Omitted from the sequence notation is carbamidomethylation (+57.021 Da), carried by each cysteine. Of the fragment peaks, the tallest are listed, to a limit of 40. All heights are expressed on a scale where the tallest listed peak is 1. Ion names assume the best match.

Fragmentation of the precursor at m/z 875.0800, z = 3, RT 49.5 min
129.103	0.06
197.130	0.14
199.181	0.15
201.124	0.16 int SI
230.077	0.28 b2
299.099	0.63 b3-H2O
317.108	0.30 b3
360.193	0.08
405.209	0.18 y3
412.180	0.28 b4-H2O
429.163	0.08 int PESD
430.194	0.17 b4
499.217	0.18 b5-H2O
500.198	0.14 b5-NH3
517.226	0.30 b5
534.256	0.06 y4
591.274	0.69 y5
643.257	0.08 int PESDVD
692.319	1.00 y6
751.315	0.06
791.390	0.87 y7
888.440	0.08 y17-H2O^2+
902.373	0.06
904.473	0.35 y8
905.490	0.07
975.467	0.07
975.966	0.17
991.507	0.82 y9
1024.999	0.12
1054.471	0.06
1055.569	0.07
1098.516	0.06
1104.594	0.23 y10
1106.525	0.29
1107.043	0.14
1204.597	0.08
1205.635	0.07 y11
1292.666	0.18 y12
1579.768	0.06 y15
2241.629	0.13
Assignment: DNSISPESDVDTASTISLVTGETER, confident, 99%
Monoisotopic mass: 2622.2144 Da
Precursor error: +1.4 ppm
Matched intensity: 80%
Cleavages seen: 15 of 24
From protein: Centrosomal protein of 170 kDa (CEP170, Q5SW79)
Protein positions: 926-950
Measured neutral mass: 2622.218 Da
Stretches of unproven order: D1-N2, P6-V10, D11-A13, T23-R25

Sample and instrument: The biological material was derived from Homo sapiens. The protease used was trypsin. Ion dissociation was performed by HCD.